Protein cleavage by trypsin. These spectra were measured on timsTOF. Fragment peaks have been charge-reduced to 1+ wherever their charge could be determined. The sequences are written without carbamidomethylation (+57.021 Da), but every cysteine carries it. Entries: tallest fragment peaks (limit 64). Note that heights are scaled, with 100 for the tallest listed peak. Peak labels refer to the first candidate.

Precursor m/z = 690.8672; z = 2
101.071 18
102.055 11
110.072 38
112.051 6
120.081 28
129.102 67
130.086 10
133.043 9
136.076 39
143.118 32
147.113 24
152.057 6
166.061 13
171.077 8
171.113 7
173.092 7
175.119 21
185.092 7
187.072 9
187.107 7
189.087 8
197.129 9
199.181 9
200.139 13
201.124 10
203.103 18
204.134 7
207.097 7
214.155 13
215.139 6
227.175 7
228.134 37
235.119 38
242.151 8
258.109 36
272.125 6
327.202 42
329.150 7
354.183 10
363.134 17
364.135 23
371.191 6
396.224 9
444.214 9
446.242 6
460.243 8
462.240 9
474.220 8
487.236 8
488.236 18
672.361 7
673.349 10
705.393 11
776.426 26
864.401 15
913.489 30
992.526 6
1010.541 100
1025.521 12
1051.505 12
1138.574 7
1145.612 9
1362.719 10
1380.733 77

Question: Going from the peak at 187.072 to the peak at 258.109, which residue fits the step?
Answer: Between the peaks lies a gap of 71.037, matching alanine (A), for which the residue mass is 71.037.

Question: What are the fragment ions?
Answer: 1010.541: y10; 1380.733: parent; 110.072: H immonium; 258.109: b3; 913.489: y9; 776.426: y8; 175.119: y1; 705.393: y7; 187.072: b2; 992.526: y10-18; 371.191: b4

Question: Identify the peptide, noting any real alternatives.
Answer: ADALPHASSAATIR - firm

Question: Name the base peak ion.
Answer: That peak, m/z 1010.541, is y10: the last 10 residues (PHASSAATIR), charge 1+.

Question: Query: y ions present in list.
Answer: y1, y7, y8, y9 and y10.

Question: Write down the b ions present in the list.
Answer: b2, b3 and b4.